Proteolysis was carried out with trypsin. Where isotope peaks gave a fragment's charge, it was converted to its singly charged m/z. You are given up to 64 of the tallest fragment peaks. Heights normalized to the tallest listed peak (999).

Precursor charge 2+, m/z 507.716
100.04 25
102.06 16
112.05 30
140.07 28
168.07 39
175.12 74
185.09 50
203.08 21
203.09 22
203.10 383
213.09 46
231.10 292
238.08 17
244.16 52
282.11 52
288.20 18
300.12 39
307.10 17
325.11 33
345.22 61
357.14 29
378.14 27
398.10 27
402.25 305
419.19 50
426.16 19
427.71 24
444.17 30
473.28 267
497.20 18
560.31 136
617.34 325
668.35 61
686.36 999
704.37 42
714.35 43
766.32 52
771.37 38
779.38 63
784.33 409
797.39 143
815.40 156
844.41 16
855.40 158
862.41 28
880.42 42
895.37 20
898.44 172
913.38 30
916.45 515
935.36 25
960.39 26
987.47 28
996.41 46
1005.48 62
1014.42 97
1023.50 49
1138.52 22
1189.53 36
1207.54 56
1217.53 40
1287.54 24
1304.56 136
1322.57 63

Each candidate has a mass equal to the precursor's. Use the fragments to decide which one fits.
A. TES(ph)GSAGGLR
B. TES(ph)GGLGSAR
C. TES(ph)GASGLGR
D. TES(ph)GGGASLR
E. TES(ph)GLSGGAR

Answer A: TES(ph)GSAGGLR. Counting the matched b and y ions gives 11 for A, 7 for B, 9 for C, 8 for D and 7 for E.

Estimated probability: 99%
Peak labels: imm E (102.06) | y1 (175.12) | a2 (203.10) | b2-H2O (213.09) | b2 (231.10) | y2 (288.20) | b3-H3PO4 (300.12) | y3 (345.22) | b4-H3PO4 (357.14) | b3 (398.10) | y4 (402.25) | b5-H3PO4 (444.17) | y5 (473.28) | y6 (560.31) | y7 (617.34) | y8-H3PO4 (686.36) | y8-H2O (766.32) | y8 (784.33) | y9-H3PO4 (815.40) | y9-H2O (895.37) | y9 (913.38) | p (1014.42)